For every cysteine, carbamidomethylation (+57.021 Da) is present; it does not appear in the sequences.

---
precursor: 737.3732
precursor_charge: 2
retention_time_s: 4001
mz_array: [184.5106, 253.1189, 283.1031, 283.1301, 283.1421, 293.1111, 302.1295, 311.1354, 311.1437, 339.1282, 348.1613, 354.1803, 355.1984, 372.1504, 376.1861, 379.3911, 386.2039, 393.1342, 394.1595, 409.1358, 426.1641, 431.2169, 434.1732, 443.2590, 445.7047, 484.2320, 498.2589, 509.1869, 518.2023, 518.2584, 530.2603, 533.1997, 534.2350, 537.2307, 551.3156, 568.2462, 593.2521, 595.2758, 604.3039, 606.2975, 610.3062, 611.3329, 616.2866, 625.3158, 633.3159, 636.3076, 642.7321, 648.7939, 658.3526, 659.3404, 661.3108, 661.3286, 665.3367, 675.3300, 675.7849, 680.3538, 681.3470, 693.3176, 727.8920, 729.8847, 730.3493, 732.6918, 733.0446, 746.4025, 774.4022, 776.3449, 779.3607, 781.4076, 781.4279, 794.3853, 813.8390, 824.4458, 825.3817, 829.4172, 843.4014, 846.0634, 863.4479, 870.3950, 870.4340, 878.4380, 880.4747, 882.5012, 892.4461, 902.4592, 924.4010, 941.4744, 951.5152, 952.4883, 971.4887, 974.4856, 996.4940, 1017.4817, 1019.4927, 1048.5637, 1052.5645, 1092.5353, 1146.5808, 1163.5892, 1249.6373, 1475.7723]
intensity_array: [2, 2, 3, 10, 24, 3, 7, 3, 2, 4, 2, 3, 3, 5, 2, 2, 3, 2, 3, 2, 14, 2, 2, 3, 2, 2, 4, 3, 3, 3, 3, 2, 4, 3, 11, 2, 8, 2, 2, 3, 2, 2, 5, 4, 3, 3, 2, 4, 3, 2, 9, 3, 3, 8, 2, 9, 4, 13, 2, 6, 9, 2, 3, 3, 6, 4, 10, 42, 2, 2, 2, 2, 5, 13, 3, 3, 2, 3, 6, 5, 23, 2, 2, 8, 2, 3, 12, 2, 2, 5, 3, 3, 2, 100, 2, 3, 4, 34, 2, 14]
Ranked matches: {"YFDPAVTEYLQK": "likely", "YFDPAVTEYIQK": "long shot"}
Fragment assignments, assuming the first:
* 283.1421 = a2
* 293.1111 = int EY
* 311.1354 = b2
* 394.1595 = int TEY
* 426.1641 = b3
* 551.3156 = y4
* 680.3538 = y5
* 693.3176 = b6
* 781.4076 = y6
* 863.4479 = y7-NH3
* 880.4747 = y7
* 951.5152 = y8
* 1048.5637 = y9
* 1146.5808 = y10-NH3
* 1163.5892 = y10

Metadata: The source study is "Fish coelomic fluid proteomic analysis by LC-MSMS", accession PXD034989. The proteins were cleaved with trypsin. MS instrument: timsTOF Pro.